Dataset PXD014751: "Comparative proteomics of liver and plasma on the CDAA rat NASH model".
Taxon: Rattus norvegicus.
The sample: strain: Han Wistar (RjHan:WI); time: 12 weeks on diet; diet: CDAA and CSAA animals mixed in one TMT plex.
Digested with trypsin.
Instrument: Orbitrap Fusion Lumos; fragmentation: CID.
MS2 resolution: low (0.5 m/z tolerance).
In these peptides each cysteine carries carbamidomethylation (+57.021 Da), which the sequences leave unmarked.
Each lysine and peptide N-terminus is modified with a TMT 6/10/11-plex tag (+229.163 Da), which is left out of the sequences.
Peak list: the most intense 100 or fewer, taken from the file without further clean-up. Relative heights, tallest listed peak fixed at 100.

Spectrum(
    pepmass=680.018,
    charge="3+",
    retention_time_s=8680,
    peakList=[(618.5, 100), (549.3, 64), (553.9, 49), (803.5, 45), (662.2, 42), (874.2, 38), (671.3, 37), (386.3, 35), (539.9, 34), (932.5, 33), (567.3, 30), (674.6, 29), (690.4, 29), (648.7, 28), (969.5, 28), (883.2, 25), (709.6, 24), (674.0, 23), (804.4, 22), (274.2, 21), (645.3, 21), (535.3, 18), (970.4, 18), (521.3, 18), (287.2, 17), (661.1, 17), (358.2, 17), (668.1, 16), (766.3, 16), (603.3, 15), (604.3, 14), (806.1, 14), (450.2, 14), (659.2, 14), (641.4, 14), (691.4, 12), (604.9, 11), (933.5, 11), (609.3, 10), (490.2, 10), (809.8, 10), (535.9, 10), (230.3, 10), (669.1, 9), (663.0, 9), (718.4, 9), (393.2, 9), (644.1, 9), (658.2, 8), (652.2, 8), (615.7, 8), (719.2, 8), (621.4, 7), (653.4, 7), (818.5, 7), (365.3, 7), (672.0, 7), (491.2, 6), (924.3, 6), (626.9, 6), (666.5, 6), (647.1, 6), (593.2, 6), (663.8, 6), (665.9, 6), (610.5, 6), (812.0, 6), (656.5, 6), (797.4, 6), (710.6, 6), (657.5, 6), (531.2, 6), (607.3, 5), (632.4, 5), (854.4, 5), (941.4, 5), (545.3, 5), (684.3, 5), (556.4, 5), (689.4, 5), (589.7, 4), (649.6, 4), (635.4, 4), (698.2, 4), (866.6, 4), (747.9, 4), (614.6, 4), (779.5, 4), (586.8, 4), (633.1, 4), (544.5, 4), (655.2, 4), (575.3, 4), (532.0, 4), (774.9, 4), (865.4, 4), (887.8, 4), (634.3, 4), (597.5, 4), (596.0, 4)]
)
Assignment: YYQLGDHELSLSEVR
Confidence: near certain
Mods: only the fixed ones; Formula: C88[13C]4H141N22[15N]O29; Calculated monoisotopic mass: 2037.0370 Da; Cleavages seen: 13 of 14; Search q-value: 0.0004; Protein: DnaJ homolog subfamily C member 3 (Dnajc3, Q9R0T3); Precursor neutral mass: 2037.032 Da; Specificity: one end was not made by the enzyme
Fragment ions:
m/z 274.2: y2
m/z 365.3: a1
m/z 393.2: b1
m/z 490.2: y4
m/z 535.3: y9++
m/z 549.3: y14+++
m/z 553.9: b7++
m/z 556.4: b2
m/z 603.3: y5
m/z 609.3: b8-H2O++
m/z 618.5: b8++
m/z 621.4: y11++
m/z 684.3: b3
m/z 690.4: y6
m/z 691.4: y6 isotope
m/z 718.4: b10++
m/z 774.9: b11++
m/z 797.4: b4
m/z 803.5: y7
m/z 804.4: y7 isotope
m/z 818.5: b12++
m/z 854.4: b5
m/z 883.2: b13++
m/z 932.5: y8 or b14++
m/z 969.5: b6
m/z 970.4: b6 isotope